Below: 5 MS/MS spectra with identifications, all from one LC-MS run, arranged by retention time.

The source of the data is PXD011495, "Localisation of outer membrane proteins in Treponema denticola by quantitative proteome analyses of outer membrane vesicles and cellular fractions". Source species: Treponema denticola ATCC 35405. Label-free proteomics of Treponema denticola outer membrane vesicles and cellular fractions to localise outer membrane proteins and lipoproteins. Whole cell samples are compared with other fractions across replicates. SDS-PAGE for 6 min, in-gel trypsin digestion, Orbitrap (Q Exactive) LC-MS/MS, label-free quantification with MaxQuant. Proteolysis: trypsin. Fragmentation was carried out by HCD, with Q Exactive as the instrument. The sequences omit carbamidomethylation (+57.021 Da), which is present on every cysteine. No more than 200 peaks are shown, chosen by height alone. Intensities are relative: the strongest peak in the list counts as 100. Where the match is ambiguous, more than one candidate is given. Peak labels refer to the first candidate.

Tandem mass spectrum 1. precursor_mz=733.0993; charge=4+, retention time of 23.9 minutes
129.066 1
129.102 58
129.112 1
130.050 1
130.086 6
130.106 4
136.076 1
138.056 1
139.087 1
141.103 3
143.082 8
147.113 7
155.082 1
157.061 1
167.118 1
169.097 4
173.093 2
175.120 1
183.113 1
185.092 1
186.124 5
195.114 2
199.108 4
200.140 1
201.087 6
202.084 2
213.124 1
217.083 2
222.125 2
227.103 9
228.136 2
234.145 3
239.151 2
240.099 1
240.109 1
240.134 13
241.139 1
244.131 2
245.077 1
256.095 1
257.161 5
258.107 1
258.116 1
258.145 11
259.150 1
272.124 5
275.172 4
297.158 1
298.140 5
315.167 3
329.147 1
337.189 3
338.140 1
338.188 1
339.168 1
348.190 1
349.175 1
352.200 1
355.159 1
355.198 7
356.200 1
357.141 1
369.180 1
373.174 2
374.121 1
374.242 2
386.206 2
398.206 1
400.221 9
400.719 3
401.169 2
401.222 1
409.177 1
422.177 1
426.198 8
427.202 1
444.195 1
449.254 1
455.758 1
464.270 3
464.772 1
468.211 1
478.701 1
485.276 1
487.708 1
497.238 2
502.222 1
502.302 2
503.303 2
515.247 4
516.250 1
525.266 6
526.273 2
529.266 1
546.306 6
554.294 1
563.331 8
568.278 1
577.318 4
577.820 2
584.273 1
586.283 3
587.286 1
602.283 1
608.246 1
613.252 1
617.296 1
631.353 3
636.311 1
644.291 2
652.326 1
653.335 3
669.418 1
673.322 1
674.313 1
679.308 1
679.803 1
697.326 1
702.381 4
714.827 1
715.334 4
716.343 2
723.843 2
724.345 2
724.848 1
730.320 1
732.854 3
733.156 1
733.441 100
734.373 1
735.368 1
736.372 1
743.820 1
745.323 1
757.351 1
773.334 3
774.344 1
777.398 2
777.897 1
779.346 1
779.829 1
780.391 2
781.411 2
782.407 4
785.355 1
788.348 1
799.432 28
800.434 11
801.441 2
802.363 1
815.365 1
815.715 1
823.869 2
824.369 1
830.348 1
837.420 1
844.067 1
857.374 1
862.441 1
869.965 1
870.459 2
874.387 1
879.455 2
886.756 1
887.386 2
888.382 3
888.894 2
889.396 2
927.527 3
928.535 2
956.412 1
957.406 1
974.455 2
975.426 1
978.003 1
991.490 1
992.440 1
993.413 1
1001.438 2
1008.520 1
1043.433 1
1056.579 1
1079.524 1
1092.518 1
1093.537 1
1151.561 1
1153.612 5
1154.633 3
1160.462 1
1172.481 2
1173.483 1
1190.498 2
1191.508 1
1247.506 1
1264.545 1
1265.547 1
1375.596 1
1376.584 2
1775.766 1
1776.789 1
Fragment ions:
- y1 +K, 147.113
- y2 +Q, 275.172
- y3 +V, 374.242
- y4 +Q, 502.302
- y5 +E, 631.353
- y6 +A, 702.381
- y7 +P, 799.432
- y8 +K, 927.527
- y8++, 464.270
- y9 +E, 1056.579
- y10 +P, 1153.612
- y10++, 577.318
- y14++, 777.398
- y16++ +GK, 869.965
- y18++ +SE, 978.003
- y18+++, 652.326
- b2 +AA, 143.082
- b3 +E, 272.124
- b4 +K, 400.221
- b5 +D, 515.247
- b6 +E, 644.291
- b7 +E, 773.334
- b8 +N, 887.386
- b8++, 444.195
- b9++ +S, 487.708
- b11 +SE, 1190.498
- b12 +G, 1247.506
- b13 +K, 1375.596
- b15++ +AE, 788.348
- b16++ +A, 823.869
- b17 +E, 1775.766
- b17++, 888.382
- b19++ +PE, 1001.438
- y1-H2O, 129.102
- y1-NH3, 130.086
- y2-H2O, 257.161
- y2-NH3, 258.145
- y4-NH3, 485.276
- y7-H2O, 781.411
- y7-NH3, 782.407
- y8-NH3++, 455.758
- b5-H2O, 497.238
- b9-H2O, 956.412
- b9-H2O++, 478.701
- b10-H2O, 1043.433
- b11-H2O, 1172.481
- b13-H2O++, 679.308
- b13-NH3++, 679.803
- b14-H2O++, 714.827
- b15-H2O++, 779.346
- b15-NH3++, 779.829
- b16-NH3++, 815.365
- b19-H2O++, 992.440
- a3, 244.131
- prec++++, 732.854
- int EGK-H2O, 297.158
- int AEP, 298.140
- int EGK, 315.167
- int AEQ, 329.147
- int PEK-H2O, 337.189
- int PEK, 355.198
- int EKD, 373.174
- int DEE, 374.121
- int EGKA, 386.206
- int AEAE, 401.169
- int PAEQ, 426.198
- int PAEQV, 525.266
- y2-NH3 isotope, 259.150
- int PEK isotope, 356.200
- b4 isotope, 401.222
- int PAEQ isotope, 427.202
- y8++ isotope, 464.772
- y4 isotope, 503.303
- b5 isotope, 516.250
- int PAEQV isotope, 526.273
- y10++ isotope, 577.820
- b14-H2O++ isotope, 715.334
- b7 isotope, 774.344
- y14++ isotope, 777.897
- y7 isotope, 800.434
- y7 2nd isotope, 801.441
- b16++ isotope, 824.369
- y16++ isotope, 870.459
- y8 isotope, 928.535
- b11-H2O isotope, 1173.483
- b11 isotope, 1191.508
First choice: AAEKDEENSSEGKAEAEPEKPAEQVQK picked at isotope +1 (very strong, 99%)

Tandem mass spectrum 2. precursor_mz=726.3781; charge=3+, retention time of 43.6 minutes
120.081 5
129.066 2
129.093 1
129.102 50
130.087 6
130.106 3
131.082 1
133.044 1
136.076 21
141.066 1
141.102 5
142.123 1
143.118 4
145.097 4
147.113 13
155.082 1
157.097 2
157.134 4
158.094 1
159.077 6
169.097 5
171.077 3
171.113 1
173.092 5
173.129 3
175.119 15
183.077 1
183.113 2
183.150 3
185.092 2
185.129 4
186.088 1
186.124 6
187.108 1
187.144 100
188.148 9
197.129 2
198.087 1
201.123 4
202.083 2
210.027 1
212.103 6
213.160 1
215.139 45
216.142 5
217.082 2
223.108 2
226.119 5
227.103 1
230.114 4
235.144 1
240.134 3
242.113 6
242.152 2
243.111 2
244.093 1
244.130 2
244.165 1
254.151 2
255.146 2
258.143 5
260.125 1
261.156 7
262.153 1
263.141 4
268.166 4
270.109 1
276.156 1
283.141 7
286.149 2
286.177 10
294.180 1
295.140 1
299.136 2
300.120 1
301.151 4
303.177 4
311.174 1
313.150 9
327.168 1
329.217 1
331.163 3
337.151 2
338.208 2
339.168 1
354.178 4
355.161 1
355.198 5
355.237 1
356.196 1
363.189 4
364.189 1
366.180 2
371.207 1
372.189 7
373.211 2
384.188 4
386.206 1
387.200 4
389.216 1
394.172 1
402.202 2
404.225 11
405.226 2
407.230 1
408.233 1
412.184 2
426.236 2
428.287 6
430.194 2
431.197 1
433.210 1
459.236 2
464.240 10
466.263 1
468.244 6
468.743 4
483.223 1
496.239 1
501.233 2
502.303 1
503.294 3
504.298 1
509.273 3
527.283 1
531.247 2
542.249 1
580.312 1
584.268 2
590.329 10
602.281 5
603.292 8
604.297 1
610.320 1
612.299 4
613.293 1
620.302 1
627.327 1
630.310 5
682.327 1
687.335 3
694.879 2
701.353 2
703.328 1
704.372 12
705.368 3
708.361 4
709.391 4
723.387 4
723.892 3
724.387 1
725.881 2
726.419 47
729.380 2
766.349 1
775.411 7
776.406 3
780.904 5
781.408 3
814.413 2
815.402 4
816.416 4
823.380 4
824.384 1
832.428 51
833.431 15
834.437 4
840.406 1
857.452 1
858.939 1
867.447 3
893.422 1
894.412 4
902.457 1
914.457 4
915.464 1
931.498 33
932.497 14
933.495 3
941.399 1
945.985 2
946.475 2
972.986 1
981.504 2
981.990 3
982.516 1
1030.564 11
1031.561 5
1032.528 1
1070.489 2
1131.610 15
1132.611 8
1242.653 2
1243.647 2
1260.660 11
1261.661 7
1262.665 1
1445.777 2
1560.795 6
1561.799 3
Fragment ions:
- y1 +R, 175.119
- y2 +Q, 303.177
- y3 +T, 404.225
- y4 +V, 503.294
- y5 +S, 590.329
- y6 +N, 704.372
- y7 +A, 775.411
- y8 +G, 832.428
- y9 +V, 931.498
- y10 +V, 1030.564
- y11 +T, 1131.610
- y12 +E, 1260.660
- y13++ +K, 694.879
- y14 +G, 1445.777
- y14++, 723.387
- y15 +D, 1560.795
- y15++, 780.904
- y16++ +A, 816.416
- y18++ +AT, 902.457
- y19++ +S, 945.985
- y20++ +A, 981.504
- b2 +TL, 215.139
- b3 +A, 286.177
- b4 +S, 373.211
- b15++, 701.353
- y1-NH3, 158.094
- y2-NH3, 286.149
- y3-NH3, 387.200
- y6-NH3, 687.335
- y8-H2O, 814.413
- y8-NH3, 815.402
- y9-NH3, 914.457
- y12-H2O, 1242.653
- y12-NH3, 1243.647
- y20-NH3++, 972.986
- b2-H2O, 197.129
- b3-H2O, 268.166
- b4-H2O, 355.198
- b5-H2O, 426.236
- b6-H2O, 527.283
- a2, 187.144
- int GA, 129.066
- int VG-CO, 129.102
- int AS-CO, 131.082
- int AS-H2O, 141.066
- int AT-CO, 145.097
- int AT-H2O, 155.082
- int VG, 157.097
- int LA-CO, 157.134
- int AS, 159.077
- int SV-H2O, 169.097
- int AT, 173.092
- int TV-CO, 173.129
- int TV-H2O, 183.113
- int LA, 185.129
- int AN, 186.088
- int GK, 186.124
- int SV, 187.108
- int TV, 201.123
- int NS, 202.083
- int TQ-H2O, 212.103
- int ATA-H2O, 226.119
- int TQ, 230.114
- int KE-H2O, 240.134
- int SAT-H2O, 242.113
- int GAN, 243.111
- int ADG, 244.093
- int ATA, 244.130
- int KE, 258.143
- int SAT, 260.125
- int DGK, 301.151
- int ASAT, 331.163
- int ADGK, 372.189
- int NSVT, 402.202
- int DGKE, 430.194
- int VG-CO isotope, 130.106
- a2 isotope, 188.148
- b2 isotope, 216.142
- y3 isotope, 405.226
- y4 isotope, 504.298
- y14++ isotope, 723.892
- y14++ 2nd isotope, 724.387
- y15++ isotope, 781.408
- y8 isotope, 833.431
- y8 2nd isotope, 834.437
- y9-NH3 isotope, 915.464
- y9 isotope, 932.497
- y9 2nd isotope, 933.495
- y10 isotope, 1031.561
- y11 isotope, 1132.611
- y12 isotope, 1261.661
- y12 2nd isotope, 1262.665
- y15 isotope, 1561.799
First choice: TLASATADGKETVVGANSVTQR picked at isotope +1 (very strong, 99%)

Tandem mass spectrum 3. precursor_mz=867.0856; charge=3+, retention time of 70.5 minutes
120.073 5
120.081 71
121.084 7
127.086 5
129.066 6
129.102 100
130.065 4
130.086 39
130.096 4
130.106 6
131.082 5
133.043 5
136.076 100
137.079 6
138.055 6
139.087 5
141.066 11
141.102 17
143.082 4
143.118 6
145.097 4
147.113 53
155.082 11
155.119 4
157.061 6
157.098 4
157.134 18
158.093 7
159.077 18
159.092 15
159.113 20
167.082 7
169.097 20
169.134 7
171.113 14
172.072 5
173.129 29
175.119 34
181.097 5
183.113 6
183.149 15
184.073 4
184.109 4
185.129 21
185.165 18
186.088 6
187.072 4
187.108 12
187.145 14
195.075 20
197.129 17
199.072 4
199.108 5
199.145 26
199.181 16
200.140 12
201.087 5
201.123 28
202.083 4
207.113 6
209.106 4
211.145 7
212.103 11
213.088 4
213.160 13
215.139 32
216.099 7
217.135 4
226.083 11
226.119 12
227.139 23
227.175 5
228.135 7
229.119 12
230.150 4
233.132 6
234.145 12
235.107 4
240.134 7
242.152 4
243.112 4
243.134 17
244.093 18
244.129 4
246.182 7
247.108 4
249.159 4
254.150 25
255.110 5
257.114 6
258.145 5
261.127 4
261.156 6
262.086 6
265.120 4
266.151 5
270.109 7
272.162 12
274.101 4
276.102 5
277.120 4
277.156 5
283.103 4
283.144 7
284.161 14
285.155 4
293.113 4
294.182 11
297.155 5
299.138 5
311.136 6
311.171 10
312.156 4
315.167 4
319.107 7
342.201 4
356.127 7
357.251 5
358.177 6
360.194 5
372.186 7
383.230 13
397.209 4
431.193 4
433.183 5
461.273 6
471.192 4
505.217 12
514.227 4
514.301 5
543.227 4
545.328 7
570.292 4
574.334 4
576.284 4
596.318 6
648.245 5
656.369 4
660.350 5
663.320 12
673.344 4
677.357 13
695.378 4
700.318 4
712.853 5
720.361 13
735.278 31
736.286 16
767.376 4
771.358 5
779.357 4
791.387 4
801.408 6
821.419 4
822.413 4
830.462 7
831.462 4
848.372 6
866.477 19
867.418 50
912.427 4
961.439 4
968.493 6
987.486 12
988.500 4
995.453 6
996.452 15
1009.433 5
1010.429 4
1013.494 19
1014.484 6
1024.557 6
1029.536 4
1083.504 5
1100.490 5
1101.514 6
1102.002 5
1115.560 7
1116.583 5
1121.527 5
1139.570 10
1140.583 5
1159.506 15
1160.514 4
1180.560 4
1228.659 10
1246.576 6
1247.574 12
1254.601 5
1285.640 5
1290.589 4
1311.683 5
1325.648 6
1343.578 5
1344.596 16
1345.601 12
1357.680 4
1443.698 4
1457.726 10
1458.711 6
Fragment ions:
- y1 +K, 147.113
- y2 +V, 246.182
- y3++ +A, 159.113
- y5 +VE, 545.328
- y8 +GID, 830.462
- y11 +DGH, 1139.570
- y11++, 570.292
- y12 +D, 1254.601
- y13++ +A, 663.320
- y14++ +V, 712.853
- b2 +AS, 159.077
- y1-H2O, 129.102
- y1-NH3, 130.086
- b2-H2O, 141.066
- b3-H2O, 255.110
- b19-NH3++, 961.439
- a2, 131.082
- y8 isotope, 831.462
- y11 isotope, 1140.583
First choice: ASNEGNM[+15.9949]IVIEVADDGHGIDVEAVK picked at isotope +1 (strong, 85%)

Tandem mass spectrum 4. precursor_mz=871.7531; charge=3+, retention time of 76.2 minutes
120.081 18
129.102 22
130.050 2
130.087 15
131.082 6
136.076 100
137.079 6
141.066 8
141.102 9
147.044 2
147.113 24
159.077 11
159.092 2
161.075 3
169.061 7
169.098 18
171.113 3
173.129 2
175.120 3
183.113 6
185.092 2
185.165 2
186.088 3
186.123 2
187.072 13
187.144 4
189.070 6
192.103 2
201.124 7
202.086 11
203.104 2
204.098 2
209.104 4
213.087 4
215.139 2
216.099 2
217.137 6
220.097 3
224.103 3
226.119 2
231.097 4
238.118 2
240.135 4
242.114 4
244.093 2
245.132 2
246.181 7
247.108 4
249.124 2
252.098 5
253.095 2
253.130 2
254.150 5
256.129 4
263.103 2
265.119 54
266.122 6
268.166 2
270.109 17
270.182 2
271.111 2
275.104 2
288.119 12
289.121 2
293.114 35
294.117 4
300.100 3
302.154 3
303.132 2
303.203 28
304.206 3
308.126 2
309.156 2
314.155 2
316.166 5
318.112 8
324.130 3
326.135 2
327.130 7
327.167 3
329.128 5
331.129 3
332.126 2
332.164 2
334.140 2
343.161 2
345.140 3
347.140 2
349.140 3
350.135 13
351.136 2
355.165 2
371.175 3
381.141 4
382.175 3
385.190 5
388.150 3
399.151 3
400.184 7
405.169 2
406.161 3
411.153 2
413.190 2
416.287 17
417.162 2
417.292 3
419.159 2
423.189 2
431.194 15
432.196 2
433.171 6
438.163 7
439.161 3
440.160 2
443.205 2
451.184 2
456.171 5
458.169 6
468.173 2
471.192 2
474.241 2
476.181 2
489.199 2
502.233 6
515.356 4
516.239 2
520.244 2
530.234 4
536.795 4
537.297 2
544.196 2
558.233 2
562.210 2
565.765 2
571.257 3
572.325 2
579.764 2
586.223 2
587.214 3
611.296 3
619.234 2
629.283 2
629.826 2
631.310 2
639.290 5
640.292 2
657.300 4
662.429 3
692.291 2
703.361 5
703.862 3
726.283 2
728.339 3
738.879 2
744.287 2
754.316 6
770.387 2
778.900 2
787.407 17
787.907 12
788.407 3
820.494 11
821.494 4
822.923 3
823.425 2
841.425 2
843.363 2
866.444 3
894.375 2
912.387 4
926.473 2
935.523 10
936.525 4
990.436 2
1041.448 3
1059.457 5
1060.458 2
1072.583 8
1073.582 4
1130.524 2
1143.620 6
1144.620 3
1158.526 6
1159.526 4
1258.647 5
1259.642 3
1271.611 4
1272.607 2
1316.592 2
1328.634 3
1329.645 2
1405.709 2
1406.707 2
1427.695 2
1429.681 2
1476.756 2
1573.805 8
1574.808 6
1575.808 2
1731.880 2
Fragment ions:
- y1 +K, 147.113
- y2 +V, 246.181
- y3 +G, 303.203
- y4 +I, 416.287
- y5 +V, 515.356
- y6 +F, 662.429
- y8 +GT, 820.494
- y9 +N[+0.9840], 935.523
- y10 +H, 1072.583
- y10++, 536.795
- y11 +A, 1143.620
- y12 +D, 1258.647
- y12++, 629.826
- y13 +F, 1405.709
- y13++, 703.361
- y14 +A, 1476.756
- y14++, 738.879
- y15 +P, 1573.805
- y15++, 787.407
- y16++ +A, 822.923
- y17 +S, 1731.880
- y17++, 866.444
- b2 +YE, 293.114
- b3 +G, 350.135
- b4 +T, 451.184
- y1-H2O, 129.102
- y1-NH3, 130.087
- y15-NH3++, 778.900
- b2-H2O, 275.104
- b3-H2O, 332.126
- b4-H2O, 433.171
- b5-H2O, 562.210
- b6-H2O, 619.234
- a2, 265.119
- a4, 423.189
- int GT-CO, 131.082
- int GT-H2O, 141.066
- int AP-CO, 141.102
- int GT, 159.077
- int GM-CO, 161.075
- int EG-H2O, 169.061
- int AP, 169.098
- int IG, 171.113
- int IS-CO, 173.129
- int IS-H2O, 183.113
- int EG, 187.072
- int GM, 189.070
- int IS, 201.124
- int TE-CO, 203.104
- int AH, 209.104
- int TE-H2O, 213.087
- int MI-CO, 217.137
- int TE, 231.097
- int SAP-H2O, 238.118
- int APA, 240.135
- int MI, 245.132
- int TF, 249.124
- int HN[+0.9840], 253.095
- int SAP, 256.129
- int FD, 263.103
- int EGT-H2O, 270.109
- int VIG, 270.182
- int EGT, 288.119
- int EGM-H2O, 300.100
- int GMI, 302.154
- int MIS-H2O, 314.155
- int PAF, 316.166
- int EGM, 318.112
- int DAH, 324.130
- int SAPA, 327.167
- int MIS, 332.164
- int AFD, 334.140
- int GTEG, 345.140
- int EGTE, 417.162
- int TEGM, 419.159
- int EGMI, 431.194
- int DAHN[+0.9840], 439.161
- int PAFDA, 502.233
- int PAFDAH, 639.290
- imm. F, 120.081
- imm. Y, 136.076
- imm. Y isotope, 137.079
- a2 isotope, 266.122
- int EGT-H2O isotope, 271.111
- int EGT isotope, 289.121
- b2 isotope, 294.117
- y3 isotope, 304.206
- b3 isotope, 351.136
- y4 isotope, 417.292
- int EGMI isotope, 432.196
- y10++ isotope, 537.297
- int PAFDAH isotope, 640.292
- y13++ isotope, 703.862
- y15++ isotope, 787.907
- y15++ 2nd isotope, 788.407
- y8 isotope, 821.494
- y16++ isotope, 823.425
- y9 isotope, 936.525
- y10 isotope, 1073.582
- y11 isotope, 1144.620
- y12 isotope, 1259.642
- y13 isotope, 1406.707
- y15 isotope, 1574.808
- y15 2nd isotope, 1575.808
First choice: YEGTEGMISAPAFDAHN[+0.9840]GTFVIGVK picked at isotope +1 (strong, 90%)

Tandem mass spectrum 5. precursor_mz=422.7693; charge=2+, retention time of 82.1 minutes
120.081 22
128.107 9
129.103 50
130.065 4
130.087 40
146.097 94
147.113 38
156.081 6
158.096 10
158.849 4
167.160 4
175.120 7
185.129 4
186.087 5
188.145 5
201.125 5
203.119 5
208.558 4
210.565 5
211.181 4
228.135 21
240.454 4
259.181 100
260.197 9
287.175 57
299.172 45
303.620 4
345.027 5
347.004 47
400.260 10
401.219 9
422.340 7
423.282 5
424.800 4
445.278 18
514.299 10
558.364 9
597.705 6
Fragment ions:
- y1 +K, 147.113
- y2 +L, 260.197
- y4 +NA, 445.278
- y5 +I, 558.364
- b2 +[+26.0157]-LF, 287.175
- b3 +I, 400.260
- b4 +N, 514.299
- y1-H2O, 129.103
- y1-NH3, 130.087
- a2, 259.181
- int AL, 185.129
- int NA, 186.087
- int IN, 228.135
- int INA, 299.172
- imm. F, 120.081
First choice: [+26.0157]-LFINALK (strong, 90%)